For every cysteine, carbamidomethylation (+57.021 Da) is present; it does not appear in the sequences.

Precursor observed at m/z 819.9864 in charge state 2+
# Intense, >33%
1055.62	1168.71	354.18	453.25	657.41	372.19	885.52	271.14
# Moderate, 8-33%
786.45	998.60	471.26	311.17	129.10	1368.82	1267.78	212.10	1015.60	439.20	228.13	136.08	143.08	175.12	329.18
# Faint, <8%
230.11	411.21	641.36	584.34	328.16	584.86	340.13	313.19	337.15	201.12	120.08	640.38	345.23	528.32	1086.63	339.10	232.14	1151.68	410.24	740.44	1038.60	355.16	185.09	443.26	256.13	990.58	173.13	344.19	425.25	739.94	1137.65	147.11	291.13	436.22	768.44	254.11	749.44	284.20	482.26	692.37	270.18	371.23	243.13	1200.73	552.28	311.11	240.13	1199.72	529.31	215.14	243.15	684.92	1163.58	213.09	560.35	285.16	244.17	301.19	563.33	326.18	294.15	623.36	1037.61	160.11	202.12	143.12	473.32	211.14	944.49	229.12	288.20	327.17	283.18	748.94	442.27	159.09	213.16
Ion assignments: 175.12 is y1 | 232.14 is y2 | 345.23 is y3 | 473.32 is y4 | 560.35 is y5 | 657.41 is y6 | 786.45 is y7 | 885.52 is y8 | 443.26 is y8++ | 998.60 is y9 | 1055.62 is y10 | 528.32 is y10++ | 1168.71 is y11 | 584.86 is y11++ | 1267.78 is y12 | 1368.82 is y13 | 684.92 is y13++ | 748.94 is y14++ | 143.08 is b1 | 271.14 is b2 | 372.19 is b3 | 471.26 is b4 | 584.34 is b5 | 641.36 is b6 | 640.38 is y6-NH3 | 768.44 is y7-H2O | 1037.61 is y10-H2O | 1038.60 is y10-NH3 | 1151.68 is y11-NH3 | 739.94 is y14-H2O++ | 254.11 is b2-NH3 | 354.18 is b3-H2O | 355.16 is b3-NH3 | 453.25 is b4-H2O | 623.36 is b6-H2O | 243.15 is a2 | 344.19 is a3 | 173.13 is TV-CO internal | 185.09 is PS internal | 201.12 is TV internal | 202.12 is QT-CO internal | 212.10 is QT-H2O internal | 213.16 is VL internal | 229.12 is VE internal | 230.11 is QT internal | 270.18 is VLG internal | 284.20 is LGL internal | 311.17 is QTV-H2O internal | 313.19 is PSK internal | 329.18 is QTV internal | 371.23 is TVLG internal | 442.27 is QTVL internal | 740.44 is y14-H2O++ isotope | 749.44 is y14++ isotope
Assignment: (+43.01)-VQTVLGLVEPSKLGR (confidence 99%)
PTMs: carbamylation on the N-terminus; Molecular formula: C72H127N21O22; Calculated mass: 1637.9465 Da; Precursor mass error: +7.2 ppm; Share of listed intensity explained: 81%; Bond coverage: 14 of 14; Order not fixed by the main ion series: none

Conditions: Species of origin: Homo sapiens. Recorded for this sample: clinical group: histologically normal; time: adult; material: natural killer cells; extract: basic reversed-phase peptide fractionation; method: basic reversed-phase fractionation, LTQ Orbitrap Elite; fraction: 12. The sample was digested using trypsin. Dissociation method: HCD.